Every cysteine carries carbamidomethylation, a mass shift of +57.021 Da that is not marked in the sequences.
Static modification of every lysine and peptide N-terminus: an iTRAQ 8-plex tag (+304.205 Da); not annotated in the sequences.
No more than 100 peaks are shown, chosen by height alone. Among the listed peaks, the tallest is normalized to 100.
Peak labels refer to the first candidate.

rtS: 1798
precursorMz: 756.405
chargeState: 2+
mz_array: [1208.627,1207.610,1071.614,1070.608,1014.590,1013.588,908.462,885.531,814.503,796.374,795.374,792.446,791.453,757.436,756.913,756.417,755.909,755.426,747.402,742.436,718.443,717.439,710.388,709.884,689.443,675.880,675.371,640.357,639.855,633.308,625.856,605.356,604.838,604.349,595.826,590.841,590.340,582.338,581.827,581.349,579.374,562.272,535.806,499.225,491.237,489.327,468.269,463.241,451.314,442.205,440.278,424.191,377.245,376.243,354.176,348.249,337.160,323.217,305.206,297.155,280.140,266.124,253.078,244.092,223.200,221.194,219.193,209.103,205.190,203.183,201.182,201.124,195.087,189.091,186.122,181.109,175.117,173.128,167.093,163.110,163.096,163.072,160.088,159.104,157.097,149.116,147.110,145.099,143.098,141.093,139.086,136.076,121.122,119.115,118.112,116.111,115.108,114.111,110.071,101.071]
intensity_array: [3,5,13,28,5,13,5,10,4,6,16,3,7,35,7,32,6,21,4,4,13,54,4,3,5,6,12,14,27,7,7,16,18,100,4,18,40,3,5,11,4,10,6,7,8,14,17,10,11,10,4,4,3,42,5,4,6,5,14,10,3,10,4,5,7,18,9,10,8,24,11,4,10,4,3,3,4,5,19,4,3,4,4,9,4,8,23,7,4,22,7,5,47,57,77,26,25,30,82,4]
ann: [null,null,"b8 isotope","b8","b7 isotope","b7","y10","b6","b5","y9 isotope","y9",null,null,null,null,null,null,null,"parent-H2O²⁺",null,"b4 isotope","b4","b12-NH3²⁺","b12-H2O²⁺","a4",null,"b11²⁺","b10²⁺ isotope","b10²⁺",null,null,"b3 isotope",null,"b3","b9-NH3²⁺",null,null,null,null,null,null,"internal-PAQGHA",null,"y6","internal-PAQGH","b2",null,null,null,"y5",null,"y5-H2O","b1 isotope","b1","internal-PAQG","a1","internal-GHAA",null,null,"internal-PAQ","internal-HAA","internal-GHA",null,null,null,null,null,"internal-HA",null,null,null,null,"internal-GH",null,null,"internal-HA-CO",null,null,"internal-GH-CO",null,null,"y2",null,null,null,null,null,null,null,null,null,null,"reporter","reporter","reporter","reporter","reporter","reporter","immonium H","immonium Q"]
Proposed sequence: AIDIPAQGHAASG
Chance of being right: 99%
PTMs: only the fixed ones
Molecular formula: C58[13C]7H106N19[15N]O21
Theoretical neutral mass: 1510.8047 Da
Share of listed intensity explained: 63%
Precursor neutral mass: 1510.795 Da
Peptide ends: one end was not made by the enzyme

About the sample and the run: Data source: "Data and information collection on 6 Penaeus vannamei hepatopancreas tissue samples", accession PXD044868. organism=Penaeus vannamei. Experimental condition: material: hepatopancreas; treatment: white spot syndrome virus infection; time: 12 h post infection. Proteolysis: trypsin. The instrument used was Q Exactive HF.